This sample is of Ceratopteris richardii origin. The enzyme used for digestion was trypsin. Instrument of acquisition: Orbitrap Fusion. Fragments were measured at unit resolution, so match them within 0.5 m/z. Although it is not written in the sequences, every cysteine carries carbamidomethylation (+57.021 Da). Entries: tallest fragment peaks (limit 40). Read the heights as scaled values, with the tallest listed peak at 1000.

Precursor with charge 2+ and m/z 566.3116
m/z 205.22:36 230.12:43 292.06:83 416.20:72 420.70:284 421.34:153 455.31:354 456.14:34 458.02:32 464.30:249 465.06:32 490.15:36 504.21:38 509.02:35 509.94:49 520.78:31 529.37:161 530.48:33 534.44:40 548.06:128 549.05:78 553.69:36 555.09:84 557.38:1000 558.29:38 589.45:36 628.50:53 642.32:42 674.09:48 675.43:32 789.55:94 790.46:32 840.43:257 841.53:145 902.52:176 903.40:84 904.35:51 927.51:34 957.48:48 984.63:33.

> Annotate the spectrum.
{"292.06": "b3", "416.20": "y3", "420.70": "y7^2", "455.31": "y8-18^2", "464.30": "y8^2", "504.21": "b5", "529.37": "y4", "530.48": "y4 M+1", "557.38": "prec-18^2", "628.50": "y5", "840.43": "y7", "841.53": "y7 M+1", "927.51": "y8", "957.48": "b9", "984.63": "y9"}

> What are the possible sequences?
FGSPDVLQIR - 0.99

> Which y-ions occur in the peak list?
y3, y4, y5, y7, y8 and y9.

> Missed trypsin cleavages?
No, none.

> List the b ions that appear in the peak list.
b3, b5 and b9.

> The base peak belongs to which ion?
The peak at m/z 557.38 is assigned to prec-18^2, which represents the whole peptide after loss of water.